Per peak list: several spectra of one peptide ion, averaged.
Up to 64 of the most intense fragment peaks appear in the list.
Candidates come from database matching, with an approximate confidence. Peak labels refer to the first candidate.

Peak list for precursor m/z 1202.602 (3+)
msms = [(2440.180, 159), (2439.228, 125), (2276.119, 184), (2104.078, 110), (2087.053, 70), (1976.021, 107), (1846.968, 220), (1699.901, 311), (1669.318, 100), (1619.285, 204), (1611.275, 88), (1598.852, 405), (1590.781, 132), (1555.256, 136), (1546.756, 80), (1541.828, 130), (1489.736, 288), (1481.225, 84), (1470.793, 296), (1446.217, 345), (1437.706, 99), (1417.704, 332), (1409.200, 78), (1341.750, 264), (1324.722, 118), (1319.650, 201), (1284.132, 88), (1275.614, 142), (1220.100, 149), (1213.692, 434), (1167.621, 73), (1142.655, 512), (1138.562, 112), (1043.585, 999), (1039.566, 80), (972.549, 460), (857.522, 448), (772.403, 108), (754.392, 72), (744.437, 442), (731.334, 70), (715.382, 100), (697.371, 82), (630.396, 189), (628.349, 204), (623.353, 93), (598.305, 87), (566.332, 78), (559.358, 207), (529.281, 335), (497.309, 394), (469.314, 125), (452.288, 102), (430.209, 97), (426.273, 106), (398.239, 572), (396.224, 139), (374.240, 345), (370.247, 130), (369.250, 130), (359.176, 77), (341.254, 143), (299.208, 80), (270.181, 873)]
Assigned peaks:
270.181	b3
299.208	y3-H2O
341.254	a4
359.176	int. VGAM
369.250	b4
374.240	y4
396.224	int. PVAQ
426.273	b5
469.314	a6
497.309	b6
559.358	y6
628.349	b7
630.396	y7
697.371	b8-H2O
715.382	b8
744.437	y8
754.392	b9-H2O
772.403	b9
857.522	y9
972.549	y10
1039.566	b12
1043.585	y11
1138.562	y23 2+
1142.655	y12
1167.621	b13
1213.692	y13
1220.100	y24 2+
1275.614	y25-NH3 2+
1284.132	y25 2+
1319.650	y26 2+
1324.722	y14-NH3
1341.750	y14
1409.200	y28-NH3 2+
1417.704	y28 2+
1437.706	y29-NH3 2+
1446.217	y29 2+
1470.793	y15
1481.225	y30-NH3 2+
1489.736	y30 2+
1541.828	y16
1555.256	y31 2+
1590.781	y32 2+
1598.852	y17
1619.285	y33 2+
1699.901	y18
1846.968	y19
1976.021	y20
2087.053	y21-NH3
2104.078	y21
2276.119	y23
Candidates, best first:
1. VAVVGAMSGPVAQYGDQEFTGAEQAVADINAKGGIKG - 99%
Modified residues: none
Chemical formula: C156H249N43O53S
Theoretical neutral mass: 3604.7832 Da
Matched intensity: 84%
Backbone bonds with an ion: 28 of 36
Organism: Escherichia coli

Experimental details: Organism of origin: Escherichia coli. The method of fragmentation was HCD.